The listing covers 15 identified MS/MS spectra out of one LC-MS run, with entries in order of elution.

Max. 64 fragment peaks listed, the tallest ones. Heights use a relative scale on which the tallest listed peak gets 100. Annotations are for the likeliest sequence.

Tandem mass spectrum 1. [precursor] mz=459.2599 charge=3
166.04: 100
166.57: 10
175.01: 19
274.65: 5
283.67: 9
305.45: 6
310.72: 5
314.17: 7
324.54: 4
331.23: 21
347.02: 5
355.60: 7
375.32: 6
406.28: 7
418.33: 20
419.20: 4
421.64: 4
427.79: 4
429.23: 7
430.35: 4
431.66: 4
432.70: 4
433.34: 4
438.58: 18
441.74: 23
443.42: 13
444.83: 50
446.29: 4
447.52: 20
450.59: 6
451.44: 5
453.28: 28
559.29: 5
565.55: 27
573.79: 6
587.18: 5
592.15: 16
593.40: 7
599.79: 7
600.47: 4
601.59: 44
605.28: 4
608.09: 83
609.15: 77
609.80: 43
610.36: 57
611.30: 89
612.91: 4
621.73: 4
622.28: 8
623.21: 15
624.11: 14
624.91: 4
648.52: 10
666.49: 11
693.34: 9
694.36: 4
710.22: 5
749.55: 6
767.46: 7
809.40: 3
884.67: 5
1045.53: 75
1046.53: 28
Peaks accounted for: y2^2 (166.04) | y1 (175.01) | y4^2 (305.45) | y2 (331.23) | y5^2 (355.60) | y6^2 (406.28) | b1 (418.33) | b1 13C (419.20) | y3-NH3 (429.23) | y3 (446.29) | precursor-H2O^3 (453.28) | b2 (565.55) | b7^2 (601.59) | b3-H2O (648.52) | b3 (666.49) | y5-NH3 (693.34) | y5-NH3 13C (694.36) | b4-H2O (749.55) | b4 (767.46) | b6 (1045.53) | b6 13C (1046.53)
Best hit: (tmtpro)-LFTTYDRR
Probability correct: 95%
Theoretical neutral mass: 1374.7580 Da; Precursor mass error: -0.1 ppm; Matched intensity: 40%; Bond coverage: 7 of 7; Organism: Mus musculus; Precursor neutral mass: 1374.758 Da

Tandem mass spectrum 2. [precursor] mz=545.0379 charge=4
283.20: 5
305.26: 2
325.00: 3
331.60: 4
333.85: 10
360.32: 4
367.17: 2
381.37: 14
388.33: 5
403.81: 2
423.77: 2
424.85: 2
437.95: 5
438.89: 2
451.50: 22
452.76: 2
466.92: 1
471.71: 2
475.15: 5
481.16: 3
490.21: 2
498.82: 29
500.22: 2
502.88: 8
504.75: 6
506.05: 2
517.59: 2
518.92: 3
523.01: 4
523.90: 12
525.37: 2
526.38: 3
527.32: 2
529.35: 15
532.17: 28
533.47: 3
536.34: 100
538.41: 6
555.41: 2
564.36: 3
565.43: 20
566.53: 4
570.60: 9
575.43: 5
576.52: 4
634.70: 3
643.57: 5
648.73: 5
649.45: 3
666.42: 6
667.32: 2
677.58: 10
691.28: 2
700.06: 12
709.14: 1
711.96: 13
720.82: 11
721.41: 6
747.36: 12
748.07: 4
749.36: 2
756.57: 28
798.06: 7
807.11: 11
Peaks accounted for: y3^2 (333.85) | b4^2 (381.37) | y1 (451.50) | y2 (565.43) | y2 13C (566.53) | b7^2 (575.43) | y3 (666.42) | y3 13C (667.32) | b9^2 (677.58) | y10-H2O^2 (700.06) | b10-H2O^2 (711.96) | b10^2 (720.82) | b11-H2O^2 (747.36) | b11^2 (756.57) | b12^2 (807.11)
Best hit: (tmtpro)-GHYVLC(cam)DFGSATNK(tmtpro)
Probability correct: 99%
Theoretical neutral mass: 2176.1232 Da; Precursor mass error: -0.3 ppm; Matched intensity: 35%; Bond coverage: 7 of 13; Organism: Mus musculus; Precursor neutral mass: 2176.122 Da

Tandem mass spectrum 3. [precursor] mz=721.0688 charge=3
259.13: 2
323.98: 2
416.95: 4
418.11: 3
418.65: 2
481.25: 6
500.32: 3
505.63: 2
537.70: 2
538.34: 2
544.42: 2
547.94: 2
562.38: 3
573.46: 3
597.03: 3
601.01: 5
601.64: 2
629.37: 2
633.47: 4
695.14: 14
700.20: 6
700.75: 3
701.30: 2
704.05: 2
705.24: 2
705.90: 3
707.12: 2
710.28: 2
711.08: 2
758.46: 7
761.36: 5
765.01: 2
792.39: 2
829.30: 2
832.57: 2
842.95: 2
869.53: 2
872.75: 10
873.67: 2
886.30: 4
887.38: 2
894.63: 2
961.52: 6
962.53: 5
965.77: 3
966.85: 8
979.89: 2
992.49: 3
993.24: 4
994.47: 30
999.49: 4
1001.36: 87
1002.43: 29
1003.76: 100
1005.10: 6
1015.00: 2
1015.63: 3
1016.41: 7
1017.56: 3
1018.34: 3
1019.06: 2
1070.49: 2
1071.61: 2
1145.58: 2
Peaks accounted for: b3 (562.38) | b9^2 (573.46) | y10^2 (601.01) | b4 (633.47) | y12^2 (700.75) | b5 (761.36) | y16^2 (872.75) | b7 (961.52) | b16^2 (994.47) | y8 (1016.41) | y8 13C (1017.56) | b9 (1145.58)
Best hit: (tmtpro)-LSGAQAELALQEESVRR
Probability correct: 99%
Theoretical neutral mass: 2160.1823 Da; Precursor mass error: +1.0 ppm; Matched intensity: 18%; Bond coverage: 7 of 16; Organism: Mus musculus; Precursor neutral mass: 2160.185 Da

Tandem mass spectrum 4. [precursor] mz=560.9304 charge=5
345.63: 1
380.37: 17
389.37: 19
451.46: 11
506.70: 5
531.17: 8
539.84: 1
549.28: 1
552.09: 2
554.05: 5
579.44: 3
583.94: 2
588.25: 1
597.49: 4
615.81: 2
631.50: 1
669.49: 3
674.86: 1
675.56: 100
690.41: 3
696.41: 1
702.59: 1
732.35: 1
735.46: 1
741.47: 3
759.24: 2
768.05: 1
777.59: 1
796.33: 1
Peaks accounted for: y4-H2O^2 (380.37) | y4^2 (389.37) | y1 (451.46) | b2 (597.49) | y7^2 (669.49) | b13^3 (675.56) | b11-H2O^2 (759.24)
Best hit: (tmtpro)-EYVIALHMTTAGK(tmtpro)PTQK(tmtpro)
Probability correct: 99%
Theoretical neutral mass: 2799.6139 Da; Precursor mass error: +0.6 ppm; Matched intensity: 76%; Bond coverage: 4 of 16; Organism: Mus musculus; Precursor neutral mass: 2799.616 Da

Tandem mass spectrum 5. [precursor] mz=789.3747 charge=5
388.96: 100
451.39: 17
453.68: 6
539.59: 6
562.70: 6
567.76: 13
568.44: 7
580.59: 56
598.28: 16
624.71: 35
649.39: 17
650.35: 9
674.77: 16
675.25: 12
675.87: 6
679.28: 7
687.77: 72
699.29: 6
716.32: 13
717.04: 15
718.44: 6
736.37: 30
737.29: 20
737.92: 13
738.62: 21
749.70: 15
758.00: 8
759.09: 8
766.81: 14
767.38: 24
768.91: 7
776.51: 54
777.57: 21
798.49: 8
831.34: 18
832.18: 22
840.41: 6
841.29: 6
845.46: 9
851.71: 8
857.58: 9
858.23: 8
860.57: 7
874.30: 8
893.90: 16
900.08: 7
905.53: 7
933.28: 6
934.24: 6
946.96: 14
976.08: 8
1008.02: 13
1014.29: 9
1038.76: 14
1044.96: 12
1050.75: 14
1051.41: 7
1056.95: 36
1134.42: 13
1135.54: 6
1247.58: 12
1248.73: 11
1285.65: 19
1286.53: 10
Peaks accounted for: y4^2 (388.96) | y1 (451.39) | y2 (580.59) | b4 (649.39) | b4 13C (650.35) | y9^2 (687.77) | b5-H2O (718.44) | b5 (736.37) | y10^2 (737.92) | y4 (776.51) | y4 13C (777.57) | y5 (905.53) | b9 (1134.42) | b9 13C (1135.54) | b10 or y19^2 (1247.58) | b22^2 (1285.65)
Best hit: (tmtpro)-GSAESPDEGITTTEGEGEC(cam)EQTPEELEPVEK(tmtpro)
Probability correct: 90%
Theoretical neutral mass: 3941.8345 Da; Precursor mass error: +0.7 ppm; Matched intensity: 44%; Bond coverage: 9 of 30; Organism: Mus musculus; Precursor neutral mass: 3941.837 Da

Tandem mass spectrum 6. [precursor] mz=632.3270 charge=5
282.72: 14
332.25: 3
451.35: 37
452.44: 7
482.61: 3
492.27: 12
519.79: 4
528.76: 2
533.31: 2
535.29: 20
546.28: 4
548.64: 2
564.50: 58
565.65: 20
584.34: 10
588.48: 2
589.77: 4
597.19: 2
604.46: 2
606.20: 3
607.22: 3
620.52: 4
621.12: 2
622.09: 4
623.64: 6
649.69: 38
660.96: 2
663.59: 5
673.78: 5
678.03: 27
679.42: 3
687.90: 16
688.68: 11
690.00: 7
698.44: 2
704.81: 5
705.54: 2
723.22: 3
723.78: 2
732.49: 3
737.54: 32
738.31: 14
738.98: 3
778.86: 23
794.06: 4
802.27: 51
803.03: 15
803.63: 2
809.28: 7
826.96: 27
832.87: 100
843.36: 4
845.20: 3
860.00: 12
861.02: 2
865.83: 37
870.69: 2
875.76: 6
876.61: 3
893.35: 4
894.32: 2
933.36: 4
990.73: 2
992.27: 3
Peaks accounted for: y2^2 (282.72) | y1 (451.35) | y1 13C (452.44) | y2 (564.50) | y2 13C (565.65) | b3 (604.46) | y3 (663.59) | b10^2 (687.90) | b11^2 (737.54) | y11^2 (778.86) | b12^2 (802.27) | b15^2 (990.73)
Best hit: (tmtpro)-SIVNNGHSFNVEFDDSQDNAVLK(tmtpro)
Probability correct: 99%
Theoretical neutral mass: 3156.5973 Da; Precursor mass error: +0.4 ppm; Matched intensity: 37%; Bond coverage: 8 of 22; Precursor neutral mass: 3156.599 Da

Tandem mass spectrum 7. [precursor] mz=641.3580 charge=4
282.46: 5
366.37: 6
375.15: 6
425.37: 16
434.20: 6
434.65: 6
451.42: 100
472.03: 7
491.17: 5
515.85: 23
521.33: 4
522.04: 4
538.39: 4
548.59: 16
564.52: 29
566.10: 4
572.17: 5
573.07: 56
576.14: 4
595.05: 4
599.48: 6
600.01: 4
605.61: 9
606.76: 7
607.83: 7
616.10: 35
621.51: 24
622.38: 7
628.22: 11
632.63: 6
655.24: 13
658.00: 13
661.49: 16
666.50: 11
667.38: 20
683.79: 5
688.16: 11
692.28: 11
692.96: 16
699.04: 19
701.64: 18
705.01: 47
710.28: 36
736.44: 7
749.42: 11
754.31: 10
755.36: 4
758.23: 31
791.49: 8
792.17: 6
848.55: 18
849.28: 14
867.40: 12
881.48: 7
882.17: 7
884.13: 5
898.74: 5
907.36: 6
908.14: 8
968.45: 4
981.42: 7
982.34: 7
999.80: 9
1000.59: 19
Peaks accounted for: y1 (451.42) | y7^2 (515.85) | y2 (564.52) | y9^2 (616.10) | y3 (621.51) | y3 13C (622.38) | y10^2 (666.50) | y11^2 or b10^2 (710.28) | b4-H2O (736.44) | y4 (749.42) | b4 (754.31) | b4 13C (755.36) | b11-H2O^2 (758.23) | y12^2 (791.49) | y13^2 (848.55) | b5 (867.40)
Best hit: (tmtpro)-STC(cam)TINYSTSLPLAQGIK(tmtpro)
Probability correct: 99%
Theoretical neutral mass: 2561.4020 Da; Precursor mass error: +0.3 ppm; Matched intensity: 42%; Bond coverage: 10 of 17; Organism: Mus musculus; Precursor neutral mass: 2561.403 Da

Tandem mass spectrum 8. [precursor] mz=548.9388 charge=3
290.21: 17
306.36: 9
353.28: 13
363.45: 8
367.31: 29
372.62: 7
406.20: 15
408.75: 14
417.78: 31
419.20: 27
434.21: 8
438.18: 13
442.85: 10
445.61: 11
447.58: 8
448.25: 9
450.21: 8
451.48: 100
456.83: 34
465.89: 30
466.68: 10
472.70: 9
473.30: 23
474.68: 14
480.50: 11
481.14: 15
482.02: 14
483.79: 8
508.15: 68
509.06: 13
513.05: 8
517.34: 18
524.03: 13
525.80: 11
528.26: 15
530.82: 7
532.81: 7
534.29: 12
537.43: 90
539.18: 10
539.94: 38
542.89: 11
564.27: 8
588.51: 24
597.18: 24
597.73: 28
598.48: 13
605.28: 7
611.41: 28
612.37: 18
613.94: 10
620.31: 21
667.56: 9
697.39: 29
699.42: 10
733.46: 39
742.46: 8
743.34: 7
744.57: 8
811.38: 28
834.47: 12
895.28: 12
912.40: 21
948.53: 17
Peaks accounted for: y2 (290.21) | y6^2 or a1 (406.20) | b4^2 (417.78) | y3 (419.20) | b1 (434.21) | y7^2 (456.83) | b7^2 (613.94) | b2 (620.31) | y5 (697.39) | b3 (733.46) | y6 (811.38) | b4 (834.47) | y7 (912.40) | b5 (948.53)
Best hit: (tmtpro)-EWLTNFMEDR
Probability correct: 99%
Theoretical neutral mass: 1643.7938 Da; Precursor mass error: +0.4 ppm; Matched intensity: 26%; Bond coverage: 7 of 9; Precursor neutral mass: 1643.795 Da

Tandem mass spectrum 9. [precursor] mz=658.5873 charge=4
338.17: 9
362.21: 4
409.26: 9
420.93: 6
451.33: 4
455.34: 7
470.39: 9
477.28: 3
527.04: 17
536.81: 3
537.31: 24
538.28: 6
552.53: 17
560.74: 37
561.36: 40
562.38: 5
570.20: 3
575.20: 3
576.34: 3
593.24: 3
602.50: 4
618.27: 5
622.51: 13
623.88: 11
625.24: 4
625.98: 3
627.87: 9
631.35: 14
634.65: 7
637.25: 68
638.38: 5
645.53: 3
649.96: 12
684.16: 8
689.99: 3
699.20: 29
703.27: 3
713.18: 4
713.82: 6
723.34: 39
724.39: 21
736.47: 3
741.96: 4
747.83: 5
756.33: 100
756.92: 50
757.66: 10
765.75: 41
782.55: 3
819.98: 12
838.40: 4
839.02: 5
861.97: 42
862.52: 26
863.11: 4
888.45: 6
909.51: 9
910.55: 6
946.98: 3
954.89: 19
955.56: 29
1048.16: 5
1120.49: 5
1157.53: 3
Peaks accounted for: y2 (338.17) | y3 (409.26) | b6^2 (470.39) | b2 (477.28) | b7^2 (527.04) | y4 (537.31) | y4 13C (538.28) | y8^2 (560.74) | y9^2 (618.27) | b10^2 (699.20) | y5 (723.34) | y5 13C (724.39) | b11^2 (756.33) | y18^3 (757.66) | b13^2 (861.97) | y6 (909.51) | y6 13C (910.55) | b14^2 (954.89) | b15^2 (1048.16) | y8 (1120.49)
Best hit: (tmtpro)-GDILHVISQEDPNWWQAYR
Probability correct: 99%
Theoretical neutral mass: 2630.3202 Da; Precursor mass error: -0.0 ppm; Matched intensity: 46%; Bond coverage: 11 of 18; Organism: Mus musculus; Precursor neutral mass: 2630.320 Da

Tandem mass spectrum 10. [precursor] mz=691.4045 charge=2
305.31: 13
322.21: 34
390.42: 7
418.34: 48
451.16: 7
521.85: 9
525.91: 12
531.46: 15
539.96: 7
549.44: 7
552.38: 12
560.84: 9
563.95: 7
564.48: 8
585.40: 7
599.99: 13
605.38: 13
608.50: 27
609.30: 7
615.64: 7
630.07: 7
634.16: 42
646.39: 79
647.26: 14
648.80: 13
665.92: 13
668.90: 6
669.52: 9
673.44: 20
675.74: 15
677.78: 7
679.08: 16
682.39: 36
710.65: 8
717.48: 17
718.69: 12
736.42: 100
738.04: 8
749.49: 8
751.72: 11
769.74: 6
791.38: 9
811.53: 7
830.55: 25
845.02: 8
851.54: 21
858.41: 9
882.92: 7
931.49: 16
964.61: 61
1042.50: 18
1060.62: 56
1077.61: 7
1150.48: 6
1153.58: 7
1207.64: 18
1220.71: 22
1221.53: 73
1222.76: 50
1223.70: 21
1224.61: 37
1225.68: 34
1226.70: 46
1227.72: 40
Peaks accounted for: y2 (322.21) | a1 (390.42) | b1 (418.34) | y3 (451.16) | b2 (531.46) | y4 (552.38) | b3 (646.39) | b3 13C (647.26) | precursor-H2O^2 (682.39) | b4 (717.48) | y6 (736.42) | b5 (830.55) | y7 (851.54) | b6 (931.49) | y8 (964.61) | b7 (1060.62) | b8 (1207.64)
Best hit: (tmtpro)-ILDALTEFR
Probability correct: 99%
Theoretical neutral mass: 1380.7938 Da; Precursor mass error: +0.5 ppm; Matched intensity: 43%; Bond coverage: 8 of 8; Organism: Mus musculus; Precursor neutral mass: 1380.794 Da

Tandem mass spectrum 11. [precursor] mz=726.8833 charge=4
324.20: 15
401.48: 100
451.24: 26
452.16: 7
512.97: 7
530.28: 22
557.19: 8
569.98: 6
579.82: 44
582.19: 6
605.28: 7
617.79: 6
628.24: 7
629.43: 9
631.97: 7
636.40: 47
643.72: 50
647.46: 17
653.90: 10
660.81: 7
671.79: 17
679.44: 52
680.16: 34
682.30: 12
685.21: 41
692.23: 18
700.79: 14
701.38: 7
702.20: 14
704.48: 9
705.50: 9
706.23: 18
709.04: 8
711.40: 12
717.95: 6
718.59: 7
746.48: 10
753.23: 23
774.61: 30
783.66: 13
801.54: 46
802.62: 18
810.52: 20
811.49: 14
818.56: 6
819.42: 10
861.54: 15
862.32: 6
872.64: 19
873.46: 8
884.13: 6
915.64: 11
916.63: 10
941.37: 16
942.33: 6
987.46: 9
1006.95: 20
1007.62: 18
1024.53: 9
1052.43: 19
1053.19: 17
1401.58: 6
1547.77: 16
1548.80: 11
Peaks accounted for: y3^2 (324.20) | y5^2 (401.48) | y1 (451.24) | y1 13C (452.16) | b6^2 (512.97) | b7^2 (569.98) | y3-H2O (629.43) | y3 (647.46) | y10^2 (679.44) | y4 (704.48) | a4 (718.59) | b4 (746.48) | y11^2 (753.23) | b10^2 (774.61) | y5-H2O (783.66) | y5 (801.54) | y5 13C (802.62) | y12^2 (810.52) | b5 (861.54) | b12^2 (872.64) | y13^2 (884.13) | y14^2 (941.37) | b6-NH3 (1007.62) | b6 (1024.53) | b15^2 (1052.43) | b10 (1547.77) | b10 13C (1548.80)
Best hit: (tmtpro)-LQAEDYNFDFPVSC(cam)LPGPVK(tmtpro)
Probability correct: 99%
Theoretical neutral mass: 2903.5025 Da; Precursor mass error: +0.6 ppm; Matched intensity: 50%; Bond coverage: 12 of 19; Organism: Mus musculus; Precursor neutral mass: 2903.504 Da

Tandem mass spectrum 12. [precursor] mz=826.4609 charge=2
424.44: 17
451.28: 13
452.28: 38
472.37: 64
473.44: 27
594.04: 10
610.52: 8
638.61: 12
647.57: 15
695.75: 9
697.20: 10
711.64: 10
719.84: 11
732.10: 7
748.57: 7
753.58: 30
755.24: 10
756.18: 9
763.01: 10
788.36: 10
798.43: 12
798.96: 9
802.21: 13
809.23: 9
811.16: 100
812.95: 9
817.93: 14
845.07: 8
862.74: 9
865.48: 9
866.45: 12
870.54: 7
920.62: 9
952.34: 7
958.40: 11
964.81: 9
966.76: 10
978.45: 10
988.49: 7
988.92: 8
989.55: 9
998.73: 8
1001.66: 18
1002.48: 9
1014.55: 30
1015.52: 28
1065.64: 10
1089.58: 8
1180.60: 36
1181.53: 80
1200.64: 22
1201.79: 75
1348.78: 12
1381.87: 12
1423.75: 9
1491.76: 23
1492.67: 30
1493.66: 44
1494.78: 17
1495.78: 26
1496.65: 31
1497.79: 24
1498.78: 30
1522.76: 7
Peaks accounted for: b1 (452.28) | y4 (472.37) | y4 13C (473.44) | b5 (865.48) | b6 (978.45) | y10 (1014.55) | b7 (1065.64) | b8 (1180.60) | y11 (1200.64)
Best hit: (tmtpro)-FWGGILSDLSPR
Probability correct: 99%
Theoretical neutral mass: 1650.9054 Da; Precursor mass error: +1.1 ppm; Matched intensity: 20%; Bond coverage: 6 of 11; Organism: Mus musculus; Precursor neutral mass: 1650.907 Da

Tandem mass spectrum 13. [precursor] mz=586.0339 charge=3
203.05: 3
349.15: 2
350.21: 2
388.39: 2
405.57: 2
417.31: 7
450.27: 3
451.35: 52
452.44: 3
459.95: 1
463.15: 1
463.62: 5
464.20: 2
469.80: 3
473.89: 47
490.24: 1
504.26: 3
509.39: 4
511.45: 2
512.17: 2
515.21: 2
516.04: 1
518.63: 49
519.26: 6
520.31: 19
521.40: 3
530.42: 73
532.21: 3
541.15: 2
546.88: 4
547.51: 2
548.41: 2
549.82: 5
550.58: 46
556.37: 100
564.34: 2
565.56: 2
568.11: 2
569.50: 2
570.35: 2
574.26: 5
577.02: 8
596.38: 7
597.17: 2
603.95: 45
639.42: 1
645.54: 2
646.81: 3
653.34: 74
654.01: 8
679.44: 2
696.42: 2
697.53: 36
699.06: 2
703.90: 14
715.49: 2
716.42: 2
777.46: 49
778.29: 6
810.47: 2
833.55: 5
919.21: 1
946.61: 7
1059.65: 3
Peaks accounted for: b5^2 (417.31) | y1 (451.35) | y1 13C (452.44) | b6^2 (473.89) | y6^2 (520.31) | b7^2 (530.42) | y2 (550.58) | b8^2 (603.95) | b9^2 (653.34) | y3-H2O (679.44) | y3 (697.53) | b5 (833.55) | b6 (946.61) | b7 (1059.65)
Best hit: (tmtpro)-SNIVDLLFVK(tmtpro)
Probability correct: 99%
Theoretical neutral mass: 1755.0792 Da; Precursor mass error: +0.4 ppm; Matched intensity: 55%; Bond coverage: 6 of 9; Organism: Mus musculus; Precursor neutral mass: 1755.080 Da

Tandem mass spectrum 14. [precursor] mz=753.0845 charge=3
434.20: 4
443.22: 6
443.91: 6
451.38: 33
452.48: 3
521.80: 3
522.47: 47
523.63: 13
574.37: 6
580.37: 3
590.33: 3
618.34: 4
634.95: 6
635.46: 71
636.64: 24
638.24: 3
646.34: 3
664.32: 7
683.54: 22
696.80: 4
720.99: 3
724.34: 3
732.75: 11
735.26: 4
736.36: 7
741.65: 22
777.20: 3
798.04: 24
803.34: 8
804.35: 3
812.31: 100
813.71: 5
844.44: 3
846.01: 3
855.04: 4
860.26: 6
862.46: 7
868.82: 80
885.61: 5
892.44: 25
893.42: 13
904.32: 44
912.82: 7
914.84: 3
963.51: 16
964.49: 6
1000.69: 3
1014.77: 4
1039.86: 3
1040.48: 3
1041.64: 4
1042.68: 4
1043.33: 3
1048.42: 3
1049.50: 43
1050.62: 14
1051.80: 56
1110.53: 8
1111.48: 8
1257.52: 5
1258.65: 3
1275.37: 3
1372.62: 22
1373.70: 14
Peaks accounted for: y1 (451.38) | y1 13C (452.48) | y2 (522.47) | y2 13C (523.63) | y7^2 (574.37) | y3 (635.46) | y3 13C (636.64) | b3-H2O (646.34) | b3 (664.32) | y9^2 (683.54) | b11^2 (812.31) | b12^2 (868.82) | y5 (885.61) | b5 (892.44) | b5 13C (893.42) | b13^2 (904.32) | b6 (963.51) | b6 13C (964.49) | y6 (1000.69) | b7 (1110.53) | b9 (1372.62) | b9 13C (1373.70)
Best hit: (tmtpro)-ETELDAFFDHLLAK(tmtpro)
Probability correct: 99%
Theoretical neutral mass: 2256.2287 Da; Precursor mass error: +1.3 ppm; Matched intensity: 64%; Bond coverage: 9 of 13; Organism: Mus musculus; Precursor neutral mass: 2256.232 Da

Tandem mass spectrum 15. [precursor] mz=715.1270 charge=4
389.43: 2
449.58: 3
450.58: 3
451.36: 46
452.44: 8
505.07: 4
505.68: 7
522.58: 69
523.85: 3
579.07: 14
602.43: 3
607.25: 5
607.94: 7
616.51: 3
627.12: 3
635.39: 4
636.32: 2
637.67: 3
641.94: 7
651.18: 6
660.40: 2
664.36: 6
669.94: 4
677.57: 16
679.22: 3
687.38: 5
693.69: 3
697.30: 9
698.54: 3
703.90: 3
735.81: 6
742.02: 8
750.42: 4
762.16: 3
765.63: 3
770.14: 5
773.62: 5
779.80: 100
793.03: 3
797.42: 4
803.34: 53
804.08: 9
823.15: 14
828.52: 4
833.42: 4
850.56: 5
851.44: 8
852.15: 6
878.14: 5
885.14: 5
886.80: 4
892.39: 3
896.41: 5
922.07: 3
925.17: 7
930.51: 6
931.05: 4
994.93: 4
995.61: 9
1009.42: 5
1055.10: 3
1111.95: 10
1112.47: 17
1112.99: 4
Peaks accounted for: y1 (451.36) | y1 13C (452.44) | y2 (522.58) | b7^2 (579.07) | y3 (635.39) | y4 (750.42) | b11^2 (779.80) | y12^2 or b12^2 (823.15) | b5 (896.41) | y14^2 (925.17) | b17^2 (1112.47)
Best hit: (tmtpro)-QVGC(cam)FLFGC(cam)AISQSFTDIAK(tmtpro)
Probability correct: 99%
Theoretical neutral mass: 2856.4800 Da; Precursor mass error: -0.4 ppm; Matched intensity: 48%; Bond coverage: 8 of 19; Organism: Mus musculus; Precursor neutral mass: 2856.479 Da

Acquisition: Organism: Mus musculus. The sample: material: retina; mixed conditions: nine mouse strains at 4, 12 and 18 months, both sexes, plus pooled carrier channel. Proteolytic enzyme: trypsin. Recorded with CID fragmentation (instrument: Orbitrap Eclipse). Low-resolution MS/MS; allow 0.5 m/z on fragment masses.